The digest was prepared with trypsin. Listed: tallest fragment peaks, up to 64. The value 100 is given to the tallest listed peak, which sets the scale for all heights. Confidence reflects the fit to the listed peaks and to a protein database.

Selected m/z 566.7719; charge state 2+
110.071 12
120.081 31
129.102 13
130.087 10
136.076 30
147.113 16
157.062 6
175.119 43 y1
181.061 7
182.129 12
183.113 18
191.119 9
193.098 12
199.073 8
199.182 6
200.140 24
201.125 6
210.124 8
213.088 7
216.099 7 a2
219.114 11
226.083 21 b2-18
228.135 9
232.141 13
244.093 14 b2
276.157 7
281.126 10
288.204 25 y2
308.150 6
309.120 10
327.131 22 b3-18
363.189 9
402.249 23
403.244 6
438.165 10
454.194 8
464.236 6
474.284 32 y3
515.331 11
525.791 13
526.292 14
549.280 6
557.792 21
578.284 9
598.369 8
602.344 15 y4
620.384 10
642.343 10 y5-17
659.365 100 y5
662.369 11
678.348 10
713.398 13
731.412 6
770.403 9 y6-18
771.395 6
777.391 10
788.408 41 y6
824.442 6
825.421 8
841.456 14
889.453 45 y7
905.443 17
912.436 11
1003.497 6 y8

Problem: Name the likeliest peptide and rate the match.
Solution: ENTEGQWIR (confidence 99%)

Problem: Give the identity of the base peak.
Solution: It is y5 at m/z 659.365: the last 5 residues (GQWIR), charge 1+.

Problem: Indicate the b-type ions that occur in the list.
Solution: b2.